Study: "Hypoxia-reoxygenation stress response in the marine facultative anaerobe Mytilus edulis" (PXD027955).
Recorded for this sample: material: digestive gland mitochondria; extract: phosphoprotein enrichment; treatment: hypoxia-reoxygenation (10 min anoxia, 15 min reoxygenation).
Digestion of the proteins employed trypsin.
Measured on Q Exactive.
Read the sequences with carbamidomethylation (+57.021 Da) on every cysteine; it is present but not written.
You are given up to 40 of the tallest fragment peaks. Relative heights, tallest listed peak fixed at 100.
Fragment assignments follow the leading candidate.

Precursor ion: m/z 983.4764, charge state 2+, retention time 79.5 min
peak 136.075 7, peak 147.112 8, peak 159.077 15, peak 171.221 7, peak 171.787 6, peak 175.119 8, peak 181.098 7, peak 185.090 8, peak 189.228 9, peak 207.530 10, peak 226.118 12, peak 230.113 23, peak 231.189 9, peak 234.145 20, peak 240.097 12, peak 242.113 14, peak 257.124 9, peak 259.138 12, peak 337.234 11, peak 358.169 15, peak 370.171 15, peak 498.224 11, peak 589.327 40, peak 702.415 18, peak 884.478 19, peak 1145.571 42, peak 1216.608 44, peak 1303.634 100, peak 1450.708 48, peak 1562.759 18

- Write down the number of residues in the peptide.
  Its length is 18 residues.

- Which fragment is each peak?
  147.11  y1
159.08  b2
230.11  internal-TQ
234.15  y2
242.11  b3-H2O
257.12  internal-QQ
358.17  internal-TQQ
370.17  b4-H2O
498.22  b5-H2O
589.33  y5
702.42  y6
884.48  y8-NH3
1145.57  y10
1216.61  y11
1303.63  y12
1450.71  y13

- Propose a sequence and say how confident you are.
  SATQQFSAEDQALNQISK
Probability correct: 0.99

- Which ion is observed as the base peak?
  That's y12 at m/z 1303.634, in other words the last 12 residues (SAEDQALNQISK), charge 1+.